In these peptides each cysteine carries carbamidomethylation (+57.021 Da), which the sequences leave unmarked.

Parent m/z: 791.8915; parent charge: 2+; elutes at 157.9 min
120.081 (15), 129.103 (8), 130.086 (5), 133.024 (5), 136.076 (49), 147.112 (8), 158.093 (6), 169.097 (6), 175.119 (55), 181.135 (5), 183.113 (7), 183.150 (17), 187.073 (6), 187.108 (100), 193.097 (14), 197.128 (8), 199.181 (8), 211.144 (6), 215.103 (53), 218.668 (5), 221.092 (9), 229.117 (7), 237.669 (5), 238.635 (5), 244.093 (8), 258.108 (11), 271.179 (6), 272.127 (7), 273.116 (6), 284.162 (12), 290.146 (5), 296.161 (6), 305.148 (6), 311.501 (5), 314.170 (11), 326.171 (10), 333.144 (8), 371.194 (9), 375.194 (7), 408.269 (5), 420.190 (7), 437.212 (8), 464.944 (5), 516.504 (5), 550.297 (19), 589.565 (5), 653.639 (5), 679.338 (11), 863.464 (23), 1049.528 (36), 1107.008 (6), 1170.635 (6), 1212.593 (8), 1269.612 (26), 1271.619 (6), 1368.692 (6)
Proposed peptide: DVVGYGEALELFDR
P(correct): 99%
PTMs: none; Chemical formula: C71H107N17O24; Mass error: +0.6 ppm; Matched intensity: 70%; Bond coverage: 10 of 13; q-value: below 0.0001; Measured neutral mass: 1581.768 Da; Residues the ladder does not order: D1-V2, G6-E7, A8-L9
Peak identities: 175.119 is y1; 290.146 is y2; 437.212 is y3; 550.297 is y4; 679.338 is y5; 863.464 is y7; 1049.528 is y9; 1212.593 is y10; 1269.612 is y11; 1368.692 is y12; 215.103 is b2; 314.170 is b3; 371.194 is b4; 158.093 is y1-NH3; 273.116 is y2-NH3; 420.190 is y3-NH3; 296.161 is b3-H2O; 187.108 is a2; 187.073 is internal GE; 193.097 is internal GY-CO; 221.092 is internal GY; 258.108 is internal GEA; 120.081 is imm F; 136.076 is imm Y

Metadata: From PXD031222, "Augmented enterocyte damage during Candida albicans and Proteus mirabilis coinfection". The study's record names Candida albicans and Proteus mirabilis HI4320. Experimental condition: strain: HI4320; medium: KBM cell culture medium; treatment: none (unconditioned medium); time: 5 h. The digestion used trypsin. Instrument for these spectra: Q Exactive HF.